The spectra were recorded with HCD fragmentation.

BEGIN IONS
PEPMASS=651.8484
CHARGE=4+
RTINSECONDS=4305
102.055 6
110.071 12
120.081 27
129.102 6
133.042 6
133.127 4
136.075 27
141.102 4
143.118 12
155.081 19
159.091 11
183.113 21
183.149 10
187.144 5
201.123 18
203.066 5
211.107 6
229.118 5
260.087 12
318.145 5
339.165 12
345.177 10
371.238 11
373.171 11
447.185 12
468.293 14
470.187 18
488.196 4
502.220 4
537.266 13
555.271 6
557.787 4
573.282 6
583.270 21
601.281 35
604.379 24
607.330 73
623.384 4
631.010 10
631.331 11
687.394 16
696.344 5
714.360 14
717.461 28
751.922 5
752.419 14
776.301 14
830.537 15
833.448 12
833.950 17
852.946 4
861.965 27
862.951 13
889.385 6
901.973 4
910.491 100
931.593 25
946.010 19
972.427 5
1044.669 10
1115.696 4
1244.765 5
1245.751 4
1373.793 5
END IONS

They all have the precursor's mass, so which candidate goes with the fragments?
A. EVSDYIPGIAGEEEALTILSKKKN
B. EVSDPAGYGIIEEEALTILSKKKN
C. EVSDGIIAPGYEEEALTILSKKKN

Answer: C, EVSDGIIAPGYEEEALTILSKKKN.

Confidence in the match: 0.99
Fragment matches: a1 (102.055) | imm Y (136.075) | int PG (155.081) | a2 (201.123) | int SD (203.066) | b2-H2O (211.107) | b2 (229.118) | int SDG (260.087) | int PGY (318.145) | y3-H2O (371.238) | int SDGI (373.171) | int PGYE (447.185) | b5-H2O (470.187) | b5 (488.196) | a6 (573.282) | b6-H2O (583.270) | b6 (601.281) | y5 (604.379) | y16+++ (607.330) | y17+++ (631.010) | y12++ (687.394) | b7-H2O (696.344) | b7 (714.360) | y6 (717.461) | y13++ (751.922) | y7 (830.537) | y14++ (833.448) | y14++ M+1 (833.950) | y15-H2O++ (852.946) | y15++ (861.965) | y16-NH3++ (901.973) | y16++ (910.491) | y8 (931.593) | y17++ (946.010) | y9 (1044.669) | y10 (1115.696) | y11 (1244.765) | y12 (1373.793)